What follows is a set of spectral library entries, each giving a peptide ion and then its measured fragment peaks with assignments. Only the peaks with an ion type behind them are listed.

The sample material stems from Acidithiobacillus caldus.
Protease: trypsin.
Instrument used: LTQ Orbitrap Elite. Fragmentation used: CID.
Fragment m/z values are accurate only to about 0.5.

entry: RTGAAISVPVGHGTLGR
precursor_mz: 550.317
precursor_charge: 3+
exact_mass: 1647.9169
mz: [447.25, 476.75, 503.24, 639.39, 657.36, 697.36, 756.41, 893.50]
RelativeIntensity: [100, 49, 20, 23, 22, 24, 55, 29]
ann: ["y9++", "b10++", "y5", "b7-H2O", "b7", "y7", "b8", "y9"]
Probability: 0.98

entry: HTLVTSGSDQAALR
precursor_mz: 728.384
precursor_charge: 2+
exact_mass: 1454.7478
mz: [239.11, 451.18, 534.32, 558.26, 600.21, 621.26, 639.21, 719.45, 817.34, 898.42, 904.43, 905.54, 1005.41, 1006.43, 1104.48, 1217.61, 1218.77, 1318.72]
RelativeIntensity: [3, 3, 2, 4, 12, 4, 2, 100, 5, 3, 6, 2, 14, 3, 4, 7, 4, 2]
ann: ["b2", "b4", "b5-H2O", "y5", "y12-H2O++", "b6-H2O", "b6", "precursor-H2O++", "y8", "b9", "y9", "y9 M+1", "y10", "y10 M+1", "y11", "y12", "y12 M+1", "y13"]
Probability: 0.99